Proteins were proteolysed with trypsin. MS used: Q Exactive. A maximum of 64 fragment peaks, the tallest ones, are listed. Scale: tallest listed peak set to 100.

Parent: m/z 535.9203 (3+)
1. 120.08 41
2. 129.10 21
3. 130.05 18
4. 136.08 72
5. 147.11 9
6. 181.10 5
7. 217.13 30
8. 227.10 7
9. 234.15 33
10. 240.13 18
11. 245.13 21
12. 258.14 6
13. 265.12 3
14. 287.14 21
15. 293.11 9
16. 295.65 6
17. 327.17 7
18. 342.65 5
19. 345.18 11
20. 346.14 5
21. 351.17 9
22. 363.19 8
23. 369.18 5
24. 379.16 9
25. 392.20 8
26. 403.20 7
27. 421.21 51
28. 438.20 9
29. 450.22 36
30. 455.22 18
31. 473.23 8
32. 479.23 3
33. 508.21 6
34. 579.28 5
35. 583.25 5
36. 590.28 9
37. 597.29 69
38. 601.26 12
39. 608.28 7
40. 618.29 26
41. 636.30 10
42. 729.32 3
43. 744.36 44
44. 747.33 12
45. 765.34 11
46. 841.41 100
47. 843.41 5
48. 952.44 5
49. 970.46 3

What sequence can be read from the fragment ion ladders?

The 3+ precursor ion, m/z 535.9203, has neutral mass 1604.739 Da.

y series, C-terminal residue first, counted from water plus a proton (19.018):
y1 147.11: +128.09 = K
y2 234.15: +87.04 = S
y3 363.19: +129.04 = E
y4 450.22: +87.03 = S
y5 597.29: +147.07 = F
y6 744.36: +147.07 = F
y7 841.41: +97.05 = P
y8 970.46: +129.05 = E
Difference between MH+ and the last y ion: 635.29 = a gap (residues unknown)

b ions, from the N-terminus, starting at a proton (1.007):
b2 258.14: +257.13 = tentatively A + W, or E + K, or R + T, order unknown
b3 345.18: +87.04 = S
b4 473.23: +128.05 = Q
b5 636.30: +163.07 = Y
b6 765.34: +129.04 = E

That gives [257.13]SQYEPFFSESK; these steps do not settle the rest.

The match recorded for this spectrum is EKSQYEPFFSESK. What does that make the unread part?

The gap of 257.13 is EK, calculated 257.138.
Its calculated mass is 1604.736 Da, and the precursor gives 1604.739.

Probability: 0.99
Peak assignments:
841.41	y7
136.08	imm Y
597.29	y5
421.21	y7^2
744.36	y6
120.08	imm F
450.22	y4
234.15	y2
217.13	int. PF-CO
618.29	b5-H2O
129.10	y1-H2O
245.13	int. PF
240.13	b2-H2O
455.22	b4-H2O
747.33	b6-H2O
765.34	b6
345.18	b3
636.30	b5
293.11	int. YE
147.11	y1
379.16	int. SQY
473.23	b4
363.19	y3
392.20	int. PFF
608.28	int. PFFSE
327.17	b3-H2O
227.10	int. EP
258.14	b2
508.21	int. SQYE
952.44	y8-H2O
579.28	y5-H2O
265.12	int. YE-CO
479.23	int. PFFS
970.46	y8